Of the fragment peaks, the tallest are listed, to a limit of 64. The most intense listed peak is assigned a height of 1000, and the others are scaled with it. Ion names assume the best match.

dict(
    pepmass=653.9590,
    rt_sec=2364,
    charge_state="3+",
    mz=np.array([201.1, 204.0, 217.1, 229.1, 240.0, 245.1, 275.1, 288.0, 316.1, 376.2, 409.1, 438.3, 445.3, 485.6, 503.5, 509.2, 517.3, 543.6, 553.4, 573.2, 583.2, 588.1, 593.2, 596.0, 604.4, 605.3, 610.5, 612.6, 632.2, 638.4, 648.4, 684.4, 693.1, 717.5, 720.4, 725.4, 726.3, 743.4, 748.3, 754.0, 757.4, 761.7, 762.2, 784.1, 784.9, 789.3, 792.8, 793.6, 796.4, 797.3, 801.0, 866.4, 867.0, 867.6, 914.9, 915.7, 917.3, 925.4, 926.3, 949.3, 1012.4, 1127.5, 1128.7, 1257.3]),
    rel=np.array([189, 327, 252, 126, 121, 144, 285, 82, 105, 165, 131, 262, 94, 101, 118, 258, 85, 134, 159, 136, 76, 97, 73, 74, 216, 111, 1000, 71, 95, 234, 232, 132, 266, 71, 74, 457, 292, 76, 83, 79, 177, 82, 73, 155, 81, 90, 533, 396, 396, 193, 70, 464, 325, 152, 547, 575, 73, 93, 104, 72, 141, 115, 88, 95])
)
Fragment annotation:
204.0,y2
275.1,y3
438.3,y4
509.2,y5
638.4,y6
725.4,y7
796.4,y8
925.4,y9
1012.4,y10
1127.5,y11
693.1,y13^2
757.4,y14^2
792.8,y15^2
866.4,y16^2
914.9,y17^2
610.5,y17^3
229.1,b2
376.2,b3
583.2,b10^2
761.7,b14^2
717.5,b13-18^2
201.1,a2
797.3,y8 iso1
Assignment: MPFAEKEDSEASEAYAGK
Est. probability: 99%
Molecular formula: C84H126N20O32S
Share of listed intensity explained: 53%
Measured neutral mass: 1958.855 Da
Residues whose order the peaks leave open: K6-E7, G17-K18

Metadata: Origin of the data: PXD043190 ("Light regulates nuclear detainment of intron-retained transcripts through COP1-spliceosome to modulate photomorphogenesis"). The sample analysed here came from Arabidopsis thaliana. The sample: genotype: DCS6 overexpression (YFP tag); treatment: immunoprecipitation bait DCS6 (YFP tag). The enzyme used for digestion was trypsin. MS instrument: Orbitrap Fusion | fragmentation: HCD. Expect fragment mass errors of up to 0.5 m/z.